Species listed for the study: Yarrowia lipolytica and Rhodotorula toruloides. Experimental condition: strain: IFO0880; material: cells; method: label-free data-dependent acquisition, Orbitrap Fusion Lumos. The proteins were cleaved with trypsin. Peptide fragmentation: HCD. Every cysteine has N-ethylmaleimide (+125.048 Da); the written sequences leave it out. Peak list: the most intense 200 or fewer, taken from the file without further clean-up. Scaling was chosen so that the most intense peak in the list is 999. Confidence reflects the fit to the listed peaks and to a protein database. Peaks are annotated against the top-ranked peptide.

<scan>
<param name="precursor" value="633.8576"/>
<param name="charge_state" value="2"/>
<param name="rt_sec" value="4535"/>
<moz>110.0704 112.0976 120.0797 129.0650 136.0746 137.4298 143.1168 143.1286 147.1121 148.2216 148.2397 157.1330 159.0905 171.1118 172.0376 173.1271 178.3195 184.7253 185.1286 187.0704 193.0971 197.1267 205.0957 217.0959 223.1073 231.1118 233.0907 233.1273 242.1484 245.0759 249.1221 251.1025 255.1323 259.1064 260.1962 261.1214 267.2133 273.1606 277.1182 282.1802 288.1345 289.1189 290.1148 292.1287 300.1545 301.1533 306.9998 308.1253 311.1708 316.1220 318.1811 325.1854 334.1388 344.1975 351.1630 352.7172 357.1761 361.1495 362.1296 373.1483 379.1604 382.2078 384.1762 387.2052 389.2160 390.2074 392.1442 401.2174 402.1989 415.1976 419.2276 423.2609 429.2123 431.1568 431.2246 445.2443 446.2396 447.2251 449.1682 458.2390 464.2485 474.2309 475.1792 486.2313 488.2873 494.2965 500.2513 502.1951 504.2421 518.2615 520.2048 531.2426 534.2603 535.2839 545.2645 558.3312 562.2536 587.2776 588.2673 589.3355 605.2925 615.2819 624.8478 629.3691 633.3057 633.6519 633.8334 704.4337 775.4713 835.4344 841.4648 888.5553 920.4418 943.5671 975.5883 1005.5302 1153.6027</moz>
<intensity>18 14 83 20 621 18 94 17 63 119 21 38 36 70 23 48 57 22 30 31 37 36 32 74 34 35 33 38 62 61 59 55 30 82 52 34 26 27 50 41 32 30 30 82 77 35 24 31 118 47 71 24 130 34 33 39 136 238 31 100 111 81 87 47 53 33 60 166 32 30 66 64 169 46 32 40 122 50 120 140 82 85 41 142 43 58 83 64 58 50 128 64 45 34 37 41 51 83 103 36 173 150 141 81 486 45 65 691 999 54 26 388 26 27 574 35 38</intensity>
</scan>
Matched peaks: 147.1121 y1, 260.1962 y2, 423.2609 y3, 494.2965 y4, 704.4337 y6, 352.7172 y6²⁺, 775.4713 y7, 888.5553 y8, 975.5883 y9, 129.0650 b2, 292.1287 b3, 379.1604 b4, 589.3355 y11-H2O²⁺, 361.1495 b4-H2O, 474.2309 b5-H2O, 545.2645 b6-H2O, 351.1630 a4, 624.8478 precursor-H2O²⁺, 157.1330 internal-IA-CO, 185.1286 internal-IA, 223.1073 internal-YS-CO, 233.0907 internal-YS-H2O, 251.1025 internal-YS, 282.1802 internal-IAP, 290.1148 internal-GYS-H2O, 308.1253 internal-GYS, 445.2443 internal-PLAY, 558.3312 internal-PLAYL, 136.0746 immonium Y
Plausible peptides:
- AGYSIAPLAYLK, probability 99%
Calculated mass: 1265.7020 Da | Error: -1.0 ppm | Bonds covered: 9 of 11 | Source protein: Uncharacterized protein family UPF0172 (AAT19DRAFT_16572, A0A2T0A3Q6) | Residues: 2-13 | Species: Rhodotorula toruloides | Order not fixed by the main ion series: A1-G2, P7-L8